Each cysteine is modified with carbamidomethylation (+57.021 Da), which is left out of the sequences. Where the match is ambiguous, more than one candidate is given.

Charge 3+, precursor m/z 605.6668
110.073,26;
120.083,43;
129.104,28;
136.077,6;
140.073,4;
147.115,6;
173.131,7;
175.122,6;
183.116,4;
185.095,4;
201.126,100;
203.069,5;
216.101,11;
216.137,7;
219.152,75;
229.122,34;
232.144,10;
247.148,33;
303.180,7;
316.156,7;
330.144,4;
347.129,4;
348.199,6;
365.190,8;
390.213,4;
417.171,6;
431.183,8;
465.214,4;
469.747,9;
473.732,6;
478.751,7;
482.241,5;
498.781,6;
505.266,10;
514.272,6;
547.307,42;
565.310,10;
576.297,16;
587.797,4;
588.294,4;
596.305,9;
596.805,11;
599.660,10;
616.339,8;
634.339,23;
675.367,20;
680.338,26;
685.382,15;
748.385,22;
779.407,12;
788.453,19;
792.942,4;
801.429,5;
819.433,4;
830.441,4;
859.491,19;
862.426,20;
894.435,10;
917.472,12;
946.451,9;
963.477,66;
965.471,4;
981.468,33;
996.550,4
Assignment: ETSKPIYHAIVWQSR - firm
Modified residues: none | Formula: C83H127N23O23 | Mass error: +17.1 ppm | Explained intensity: 20% | Cleavages seen: 9 of 14 | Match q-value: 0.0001 | Species: Brochothrix thermosphacta | Order not fixed by the main ion series: E1-T2, S3-K4, P5-Y7, Q13-S14
Assigned peaks:
110.073,26 = imm. H;
120.083,43 = unassigned;
129.104,28 = unassigned;
136.077,6 = imm. Y;
140.073,4 = unassigned;
147.115,6 = unassigned;
173.131,7 = unassigned;
175.122,6 = y1+;
183.116,4 = unassigned;
185.095,4 = unassigned;
201.126,100 = unassigned;
203.069,5 = unassigned;
216.101,11 = unassigned;
216.137,7 = unassigned;
219.152,75 = unassigned;
229.122,34 = unassigned;
232.144,10 = unassigned;
247.148,33 = unassigned;
303.180,7 = unassigned;
316.156,7 = unassigned;
330.144,4 = unassigned;
347.129,4 = unassigned;
348.199,6 = unassigned;
365.190,8 = unassigned;
390.213,4 = y3+;
417.171,6 = unassigned;
431.183,8 = unassigned;
465.214,4 = unassigned;
469.747,9 = b8-H2O++;
473.732,6 = unassigned;
478.751,7 = b8++;
482.241,5 = unassigned;
498.781,6 = y8++;
505.266,10 = b9-H2O++;
514.272,6 = b9++;
547.307,42 = unassigned;
565.310,10 = unassigned;
576.297,16 = y4+;
587.797,4 = unassigned;
588.294,4 = unassigned;
596.305,9 = unassigned;
596.805,11 = unassigned;
599.660,10 = precursor-H2O+++;
616.339,8 = unassigned;
634.339,23 = unassigned;
675.367,20 = y5+;
680.338,26 = unassigned;
685.382,15 = y11++;
748.385,22 = unassigned;
779.407,12 = unassigned;
788.453,19 = y6+;
792.942,4 = y13++;
801.429,5 = b7-H2O+;
819.433,4 = b7+;
830.441,4 = unassigned;
859.491,19 = y7+;
862.426,20 = unassigned;
894.435,10 = unassigned;
917.472,12 = unassigned;
946.451,9 = unassigned;
963.477,66 = unassigned;
965.471,4 = unassigned;
981.468,33 = unassigned;
996.550,4 = y8+
Likely interfering peptide: DLSDVDSIM[+15.9949]AK/2 at m/z 605.30, with y1+ 147.115, b2+ 229.122, b3+ 316.156, y3+ 365.190, b4+ 431.183, y5+ 565.310, y6+ 680.338, y7+ 779.407, y8+ 894.435, y9+ 981.468

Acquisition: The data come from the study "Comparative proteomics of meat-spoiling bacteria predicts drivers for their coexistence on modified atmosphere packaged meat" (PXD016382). enzyme=trypsin. MS2 spectra: HCD, acquired on Q Exactive HF-X.